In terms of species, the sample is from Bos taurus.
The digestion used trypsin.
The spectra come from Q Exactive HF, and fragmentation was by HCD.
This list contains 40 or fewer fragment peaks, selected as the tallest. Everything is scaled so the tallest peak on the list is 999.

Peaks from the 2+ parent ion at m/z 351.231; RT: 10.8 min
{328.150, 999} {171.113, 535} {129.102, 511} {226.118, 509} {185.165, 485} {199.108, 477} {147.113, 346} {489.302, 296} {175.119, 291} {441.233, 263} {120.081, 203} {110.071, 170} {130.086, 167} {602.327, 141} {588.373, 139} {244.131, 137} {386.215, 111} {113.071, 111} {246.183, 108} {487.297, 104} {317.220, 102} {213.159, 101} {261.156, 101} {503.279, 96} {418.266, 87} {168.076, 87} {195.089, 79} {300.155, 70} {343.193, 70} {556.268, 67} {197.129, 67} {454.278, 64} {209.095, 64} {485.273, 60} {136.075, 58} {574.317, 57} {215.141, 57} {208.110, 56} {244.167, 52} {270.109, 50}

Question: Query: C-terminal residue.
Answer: The residue is lysine (K).

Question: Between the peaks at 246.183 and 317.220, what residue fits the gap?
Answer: Gap: 71.037 | Match: alanine (A) | Residue mass: 71.037

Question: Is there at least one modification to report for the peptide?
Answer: No modifications to list.

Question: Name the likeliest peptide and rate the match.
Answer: LVATAVK, probability 99%

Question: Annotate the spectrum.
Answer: 129.102 = y1-H2O | 130.086 = y1-NH3 | 147.113 = y1 | 185.165 = a2 | 213.159 = b2 | 226.118 = int(ATA-H2O) | 244.131 = int(ATA) | 246.183 = y2 | 317.220 = y3 | 418.266 = y4 | 489.302 = y5 | 588.373 = y6